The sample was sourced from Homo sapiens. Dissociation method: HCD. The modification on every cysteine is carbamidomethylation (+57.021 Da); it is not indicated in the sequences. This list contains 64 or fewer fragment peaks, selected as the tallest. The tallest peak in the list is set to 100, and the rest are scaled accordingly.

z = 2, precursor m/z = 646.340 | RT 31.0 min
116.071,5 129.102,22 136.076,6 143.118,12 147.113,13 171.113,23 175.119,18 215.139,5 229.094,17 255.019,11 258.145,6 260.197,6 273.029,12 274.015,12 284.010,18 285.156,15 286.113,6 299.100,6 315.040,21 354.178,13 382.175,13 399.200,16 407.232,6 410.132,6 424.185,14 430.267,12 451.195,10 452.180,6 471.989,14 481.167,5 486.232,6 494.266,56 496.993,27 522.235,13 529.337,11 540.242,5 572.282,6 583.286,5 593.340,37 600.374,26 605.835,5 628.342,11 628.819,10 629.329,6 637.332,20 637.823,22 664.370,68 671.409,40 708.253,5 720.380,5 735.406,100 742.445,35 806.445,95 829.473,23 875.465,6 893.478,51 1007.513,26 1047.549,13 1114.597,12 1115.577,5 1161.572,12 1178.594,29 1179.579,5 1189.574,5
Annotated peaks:
147.11 y1
260.20 y2
407.23 y3
494.27 y4
593.34 y5
664.37 y6
735.41 y7
806.45 y8
893.48 y9
1007.51 y10
1178.59 y12
171.11 b2
285.16 b3
399.20 b4
486.23 b5
129.10 y1-H2O
430.27 y4-CH4SO
529.34 y5-CH4SO
600.37 y6-CH4SO
671.41 y7-CH4SO
742.45 y8-CH4SO
875.47 y9-H2O
382.18 b4-NH3
540.24 b6-NH3
143.12 a2
637.33 prec-H2O²⁺
637.82 prec-NH3²⁺
229.09 NN internal
258.15 AVS internal
286.11 GNN internal
Likeliest peptide: IGNNSAAAVSM(+15.99)LK
Estimated confidence: 0.99
Other candidates: nothing close
Modified residues: oxidation on M11
Molecular formula: C53H94N16O19S
Calculated mass: 1290.6602 Da
Share of listed intensity explained: 69%
Bonds covered: 12 of 12
Precursor neutral mass: 1290.665 Da
Order taken from the database: none